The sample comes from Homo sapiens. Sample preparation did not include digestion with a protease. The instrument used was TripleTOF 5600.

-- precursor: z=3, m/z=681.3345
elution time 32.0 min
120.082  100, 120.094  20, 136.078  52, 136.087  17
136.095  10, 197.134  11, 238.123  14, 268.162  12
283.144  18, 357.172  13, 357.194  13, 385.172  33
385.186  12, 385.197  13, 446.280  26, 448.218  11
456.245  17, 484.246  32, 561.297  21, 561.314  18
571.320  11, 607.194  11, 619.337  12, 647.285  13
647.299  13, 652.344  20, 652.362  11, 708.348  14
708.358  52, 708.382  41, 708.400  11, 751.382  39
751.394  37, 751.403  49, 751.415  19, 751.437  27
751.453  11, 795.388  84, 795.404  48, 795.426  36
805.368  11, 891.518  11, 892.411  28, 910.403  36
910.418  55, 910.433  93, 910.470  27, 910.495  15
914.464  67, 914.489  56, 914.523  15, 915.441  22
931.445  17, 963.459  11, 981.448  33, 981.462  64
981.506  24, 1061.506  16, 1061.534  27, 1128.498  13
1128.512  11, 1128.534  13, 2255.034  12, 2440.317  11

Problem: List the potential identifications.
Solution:
1. APVPTGEVYFADSFDRGTL, probability 99%

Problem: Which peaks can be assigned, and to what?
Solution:
m/z 446.28: y(4)
m/z 561.30: y(5)
m/z 708.36: y(6)
m/z 795.40: y(7)
m/z 910.43: y(8)
m/z 981.46: y(9)
m/z 1128.53: y(10)
m/z 268.16: b(3)
m/z 652.34: b(7)
m/z 751.39: b(8)
m/z 914.46: b(9)
m/z 1061.53: b(10)
m/z 892.41: y(8)-H2O
m/z 963.46: y(9)-H2O
m/z 385.17: PTGE internal
m/z 484.25: PTGEV internal
m/z 647.30: PTGEVY internal
m/z 120.08: Imm-F
m/z 136.08: Imm-Y